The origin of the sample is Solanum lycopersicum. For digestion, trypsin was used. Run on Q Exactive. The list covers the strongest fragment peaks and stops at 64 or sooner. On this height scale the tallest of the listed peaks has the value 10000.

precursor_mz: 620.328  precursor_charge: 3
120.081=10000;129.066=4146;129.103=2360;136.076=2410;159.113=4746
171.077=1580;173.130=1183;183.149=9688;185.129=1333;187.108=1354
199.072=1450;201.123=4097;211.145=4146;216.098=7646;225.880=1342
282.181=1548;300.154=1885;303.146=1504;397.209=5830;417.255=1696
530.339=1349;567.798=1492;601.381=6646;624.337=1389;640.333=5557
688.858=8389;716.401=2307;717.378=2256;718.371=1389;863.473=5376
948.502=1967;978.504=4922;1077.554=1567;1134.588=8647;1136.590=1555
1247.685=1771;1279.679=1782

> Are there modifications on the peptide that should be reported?
No, there is none to report.

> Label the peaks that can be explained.
imm F at 120.081, y1-H2O at 129.103, int PL-CO at 183.149, int LA at 185.129, b2-NH3 at 199.072, int PL at 211.145, b2 at 216.098, int PLA at 282.181, int LAD at 300.154, int PLAD at 397.209, y3 at 417.255, y4 at 530.339, y10++ at 567.798, y5 at 601.381, y11++ at 624.337, y6 at 716.401, y13++ at 717.378, y7 at 863.473, y8 at 978.504, y9 at 1077.554, y10 at 1134.588, y11 at 1247.685

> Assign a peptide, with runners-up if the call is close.
TNPLADIGVDFDAINRK
Probability: 99%

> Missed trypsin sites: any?
Missed cleavages: 1; C-terminal to R16.

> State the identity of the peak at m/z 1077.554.
m/z 1077.554 represents y9, namely the last 9 residues (VDFDAINRK), charge 1+.